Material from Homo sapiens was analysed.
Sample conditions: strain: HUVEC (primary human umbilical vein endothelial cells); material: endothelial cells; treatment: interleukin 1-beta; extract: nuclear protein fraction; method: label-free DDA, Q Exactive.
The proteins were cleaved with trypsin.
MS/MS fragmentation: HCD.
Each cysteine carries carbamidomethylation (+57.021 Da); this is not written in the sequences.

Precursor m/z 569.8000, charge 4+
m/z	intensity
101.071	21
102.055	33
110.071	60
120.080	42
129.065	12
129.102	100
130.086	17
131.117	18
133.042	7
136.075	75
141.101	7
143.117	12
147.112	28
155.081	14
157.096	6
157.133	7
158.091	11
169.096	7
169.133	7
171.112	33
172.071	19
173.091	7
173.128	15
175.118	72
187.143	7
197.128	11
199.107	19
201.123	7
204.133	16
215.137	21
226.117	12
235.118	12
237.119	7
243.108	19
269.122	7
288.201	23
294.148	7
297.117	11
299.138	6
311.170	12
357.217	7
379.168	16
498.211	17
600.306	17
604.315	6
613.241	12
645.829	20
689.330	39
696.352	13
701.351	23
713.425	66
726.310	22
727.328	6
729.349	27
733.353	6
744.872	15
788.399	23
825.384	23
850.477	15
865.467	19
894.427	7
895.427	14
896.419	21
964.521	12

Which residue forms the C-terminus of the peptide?
Arginine (R).

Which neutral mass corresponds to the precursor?
Multiplying (m/z − 1.00728) by 4 gives a neutral mass of 2275.171 Da.

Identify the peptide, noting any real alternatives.
1) GSPHPGVGVPTYYNHPEALKR [0.90]

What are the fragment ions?
175.12 -> y1, 713.43 -> y6, 357.22 -> y6(2+), 850.48 -> y7, 964.52 -> y8, 645.83 -> y10(2+), 696.35 -> y11(2+), 744.87 -> y12(2+), 379.17 -> b4, 689.33 -> b8, 788.40 -> b9, 895.43 -> b17(2+), 701.35 -> b20(3+), 158.09 -> y1-NH3, 311.17 -> internal PGVG, 102.06 -> imm(E), 110.07 -> imm(H), 136.08 -> imm(Y)